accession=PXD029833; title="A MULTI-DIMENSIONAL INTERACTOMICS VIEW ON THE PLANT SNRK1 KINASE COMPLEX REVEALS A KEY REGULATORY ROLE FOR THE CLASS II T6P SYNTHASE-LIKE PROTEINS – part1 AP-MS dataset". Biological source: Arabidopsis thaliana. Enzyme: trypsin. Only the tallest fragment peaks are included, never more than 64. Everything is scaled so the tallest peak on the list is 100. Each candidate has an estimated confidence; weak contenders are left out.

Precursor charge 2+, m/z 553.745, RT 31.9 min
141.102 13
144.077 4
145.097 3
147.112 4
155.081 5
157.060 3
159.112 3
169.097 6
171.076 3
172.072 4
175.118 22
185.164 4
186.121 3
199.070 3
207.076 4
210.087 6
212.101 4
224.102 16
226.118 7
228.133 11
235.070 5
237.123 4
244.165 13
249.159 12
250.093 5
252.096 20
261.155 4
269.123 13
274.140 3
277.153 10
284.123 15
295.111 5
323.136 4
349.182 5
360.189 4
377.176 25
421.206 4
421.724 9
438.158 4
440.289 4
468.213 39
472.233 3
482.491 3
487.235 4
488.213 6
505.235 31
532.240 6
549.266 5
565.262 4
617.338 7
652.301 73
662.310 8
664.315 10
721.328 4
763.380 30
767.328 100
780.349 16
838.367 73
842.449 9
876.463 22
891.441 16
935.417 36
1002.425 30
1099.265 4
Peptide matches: {"NGPADFQSDR": 0.99}
Formula: C45H67N15O18; Theoretical neutral mass: 1105.4789 Da; Bonds covered: 7 of 9; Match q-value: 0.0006; Order taken from the database: N1-G2, S8-D9
What each peak is:
141.102 13 PA-CO internal
144.077 4 a2
145.097 3 n/a
147.112 4 n/a
155.081 5 GP internal
157.060 3 n/a
159.112 3 n/a
169.097 6 PA internal
171.076 3 n/a
172.072 4 b2
175.118 22 y1
185.164 4 n/a
186.121 3 n/a
199.070 3 n/a
207.076 4 n/a
210.087 6 n/a
212.101 4 n/a
224.102 16 n/a
226.118 7 GPA internal
228.133 11 n/a
235.070 5 n/a
237.123 4 n/a
244.165 13 n/a
249.159 12 n/a
250.093 5 n/a
252.096 20 b3-NH3
261.155 4 n/a
269.123 13 b3
274.140 3 n/a
277.153 10 n/a
284.123 15 PAD internal
295.111 5 n/a
323.136 4 b4-NH3
349.182 5 n/a
360.189 4 n/a
377.176 25 y3
421.206 4 n/a
421.724 9 n/a
438.158 4 b5-NH3
440.289 4 n/a
468.213 39 y8²⁺
472.233 3 n/a
482.491 3 n/a
487.235 4 n/a
488.213 6 y4-NH3
505.235 31 y4
532.240 6 n/a
549.266 5 n/a
565.262 4 n/a
617.338 7 n/a
652.301 73 y5
662.310 8 n/a
664.315 10 n/a
721.328 4 n/a
763.380 30 n/a
767.328 100 y6
780.349 16 n/a
838.367 73 y7
842.449 9 n/a
876.463 22 n/a
891.441 16 n/a
935.417 36 y8
1002.425 30 n/a
1099.265 4 n/a